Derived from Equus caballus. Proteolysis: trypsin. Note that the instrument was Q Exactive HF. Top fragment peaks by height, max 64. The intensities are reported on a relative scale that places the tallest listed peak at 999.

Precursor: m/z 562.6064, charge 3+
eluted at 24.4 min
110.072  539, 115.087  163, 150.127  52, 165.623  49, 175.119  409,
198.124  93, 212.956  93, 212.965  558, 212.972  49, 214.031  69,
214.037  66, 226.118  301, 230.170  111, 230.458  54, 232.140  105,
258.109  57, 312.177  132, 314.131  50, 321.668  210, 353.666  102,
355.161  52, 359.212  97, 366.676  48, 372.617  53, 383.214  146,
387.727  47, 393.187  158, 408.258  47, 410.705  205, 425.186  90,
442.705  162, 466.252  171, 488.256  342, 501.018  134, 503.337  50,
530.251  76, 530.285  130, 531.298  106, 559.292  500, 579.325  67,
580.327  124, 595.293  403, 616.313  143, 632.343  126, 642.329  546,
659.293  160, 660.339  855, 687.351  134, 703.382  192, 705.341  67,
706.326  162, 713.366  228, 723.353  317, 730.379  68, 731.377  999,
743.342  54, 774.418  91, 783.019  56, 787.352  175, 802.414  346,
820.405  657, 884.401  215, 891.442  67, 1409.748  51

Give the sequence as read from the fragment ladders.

Converting the precursor at m/z 562.6064 (3+) to neutral mass gives 1684.797 Da.

y series, reading in from the C-terminus, initial value water plus a proton (19.018):
y1 175.119: +156.101 = R
y2 312.177: +137.058 = H
y3 383.214: +71.037 = A
y4 530.251: +147.037 = M(+15.99)
y5 659.293: +129.042 = E
y6 787.352: +128.059 = Q
y7 884.401: +97.049 = P
From the final y ion to the full peptide (MH+): 801.40 = a stretch of undetermined residues

Take a proton (1.007) as the start and read the b series from the N-terminus:
b1 359.212: +358.205 = E with the terminal +229.16
b2 488.256: +129.044 = E
b3 559.292: +71.036 = A
b4 660.339: +101.047 = T
b5 731.377: +71.038 = A
b6 802.414: +71.037 = A

The sequence assigned to this spectrum is [TMT6plex]-EEATAAPQEM[Oxidation]AHR, and its computed mass is 1684.804 Da.

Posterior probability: 0.99
Peak assignments:
- y1+, 175.119
- y2+, 312.177
- y3+, 383.214
- y4+, 530.251
- y5+, 659.293
- y6+, 787.352
- y7+, 884.401
- y7++, 442.705
- b1+, 359.212
- b2+, 488.256
- b3+, 559.292
- b4+, 660.339
- b5+, 731.377
- b6+, 802.414
- y4-CH4SO+, 466.252
- y5-CH4SO+, 595.293
- y6-CH4SO+, 723.353
- y7-CH4SO+, 820.405
- y7-CH4SO++, 410.705
- y8-CH4SO+, 891.442
- b4-H2O+, 642.329
- b5-H2O+, 713.366
- a3+, 531.298
- a4+, 632.343
- a5+, 703.382
- a6+, 774.418
- internal PQ-CO, 198.124
- internal PQ, 226.118
- internal QE, 258.109
- internal PQE, 355.161
- Imm-H, 110.072
- intact tag, 230.170